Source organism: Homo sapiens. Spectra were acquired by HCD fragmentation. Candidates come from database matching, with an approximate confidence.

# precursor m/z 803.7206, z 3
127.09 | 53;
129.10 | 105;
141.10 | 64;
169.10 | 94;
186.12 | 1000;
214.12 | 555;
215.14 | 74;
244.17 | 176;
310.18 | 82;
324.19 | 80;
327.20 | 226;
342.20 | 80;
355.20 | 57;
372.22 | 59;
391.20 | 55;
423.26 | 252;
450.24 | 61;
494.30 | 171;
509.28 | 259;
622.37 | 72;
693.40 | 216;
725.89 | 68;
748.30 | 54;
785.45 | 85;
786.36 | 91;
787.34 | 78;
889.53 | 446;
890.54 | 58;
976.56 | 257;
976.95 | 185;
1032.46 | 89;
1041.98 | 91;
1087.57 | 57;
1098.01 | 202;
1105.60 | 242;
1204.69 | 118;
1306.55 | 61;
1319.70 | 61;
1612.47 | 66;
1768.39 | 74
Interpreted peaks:
129.10: y1-H2O
186.12: a2
214.12: b2
244.17: y2
310.18: b3-NH3
324.19: internal-VLE-H2O
327.20: b3
342.20: internal-VLE
355.20: y3-NH3
372.22: y3
450.24: internal-AIHQ
509.28: y4
622.37: y5
693.40: y6
889.53: y8
976.56: y9
976.95: y18^2
1098.01: y20^2
1105.60: y10
1319.70: y12
Best hit: NVLEGDSMDQDVESPVAIHQPK isolated at M+1
Reliability: 90%
PTMs: none; Formula: C101H162N28O38S; Explained intensity: 72%; Source protein: G protein-activated inward rectifier potassium channel 2 (KCNJ6, P48051); Protein's organism: Homo sapiens; Neutral mass: 2408.140 Da (M+1 peak)